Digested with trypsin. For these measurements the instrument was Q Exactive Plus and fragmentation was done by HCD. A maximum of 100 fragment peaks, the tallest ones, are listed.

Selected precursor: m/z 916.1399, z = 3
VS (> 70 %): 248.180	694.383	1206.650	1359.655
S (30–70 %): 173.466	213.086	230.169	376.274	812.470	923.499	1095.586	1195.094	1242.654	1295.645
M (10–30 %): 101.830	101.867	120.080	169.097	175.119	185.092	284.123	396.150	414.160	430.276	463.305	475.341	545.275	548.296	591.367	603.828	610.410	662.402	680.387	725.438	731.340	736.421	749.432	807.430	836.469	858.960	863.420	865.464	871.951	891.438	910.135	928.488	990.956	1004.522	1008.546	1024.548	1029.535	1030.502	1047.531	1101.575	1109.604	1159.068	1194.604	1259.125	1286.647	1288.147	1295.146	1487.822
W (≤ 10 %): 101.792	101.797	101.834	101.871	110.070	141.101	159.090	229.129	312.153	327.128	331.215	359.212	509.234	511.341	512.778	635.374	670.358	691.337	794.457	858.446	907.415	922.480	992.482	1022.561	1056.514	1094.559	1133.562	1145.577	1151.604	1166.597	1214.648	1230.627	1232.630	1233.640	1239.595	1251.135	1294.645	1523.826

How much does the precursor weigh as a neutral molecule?
The calculation (m/z − 1.00728) × 3 returns 2745.398 Da.

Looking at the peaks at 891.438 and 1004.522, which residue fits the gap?
gap=113.084; residue=leucine or isoleucine (L/I); residue mass=113.084

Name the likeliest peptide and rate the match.
[+229.1629]-EGEGEWLK[+229.1629]PEEIGGSMEALAR [firm, 99%]

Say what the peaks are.
175.119 = y1; 430.276 = y4; 891.438 = y9; 1004.522 = y10; 1133.562 = y11; 1359.655 = y13; 858.960 = y14^2; 1008.546 = y16^2; 1101.575 = y18^2; 359.212 = b1; 545.275 = b3; 731.340 = b5; 1030.502 = b7; 694.383 = b8^2; 807.430 = b10^2; 871.951 = b11^2; 928.488 = b12^2; 1094.559 = b16^2; 1159.068 = b17^2; 1251.135 = b19^2; 1286.647 = b20^2; 229.129 = y2-NH3; 331.215 = a1; 910.135 = parent-H2O^3; 159.090 = immonium W; 230.169 = tag ion